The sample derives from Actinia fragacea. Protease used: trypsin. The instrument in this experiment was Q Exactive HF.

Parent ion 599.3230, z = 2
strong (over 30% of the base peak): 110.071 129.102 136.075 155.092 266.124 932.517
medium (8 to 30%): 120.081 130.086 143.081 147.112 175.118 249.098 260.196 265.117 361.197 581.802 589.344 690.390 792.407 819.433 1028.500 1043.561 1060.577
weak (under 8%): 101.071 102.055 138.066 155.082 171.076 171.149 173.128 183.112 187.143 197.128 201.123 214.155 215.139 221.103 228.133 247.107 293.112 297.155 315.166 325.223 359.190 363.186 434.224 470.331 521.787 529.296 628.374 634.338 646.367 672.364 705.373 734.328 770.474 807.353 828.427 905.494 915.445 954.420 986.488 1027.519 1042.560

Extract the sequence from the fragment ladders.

For the precursor at m/z 599.3230 in charge state 2+, the neutral mass is 1196.631 Da.

y ions: C-terminus first, starting mass water plus a proton (19.018):
y1 175.118: +156.100 = R
y(n) 589.344: +414.226 = a stretch that the mass alone does not identify
y(n) 690.390: +101.046 = T
y(n) 819.433: +129.043 = E
y(n) 932.517: +113.084 = L/I
y(n) 1060.577: +128.060 = Q
MH+ exceeds the last y ion by 137.06, corresponding to H

Reading, N- to C-terminus: HQLET[414.226]R (unresolved stretches are given as masses). Leu and Ile weigh the same, so both are written L.

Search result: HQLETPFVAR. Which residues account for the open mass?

414.226 Da is PFVA, whose residues add up to 414.227.
Its calculated mass is 1196.630 Da, and the precursor gives 1196.631.

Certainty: near certain, 99%
Labelled peaks:
* 110.071 = imm(H)
* 932.517 = y8
* 266.124 = b2
* 1060.577 = y9
* 819.433 = y7
* 175.118 = y1
* 249.098 = b2-NH3
* 589.344 = y5
* 690.390 = y6
* 120.081 = imm(F)
* 361.197 = b3-H2O
* 101.071 = imm(Q)
* 521.787 = y9-H2O^2
* 102.055 = imm(E)
* 1042.560 = y9-H2O
Likely also present: EYLSATVASEK (2+, m/z 599.30): y1 147.112, b2 293.112, y3 363.186, y4 434.224, y6 634.338, y7 705.373, y8 792.407, y9 905.494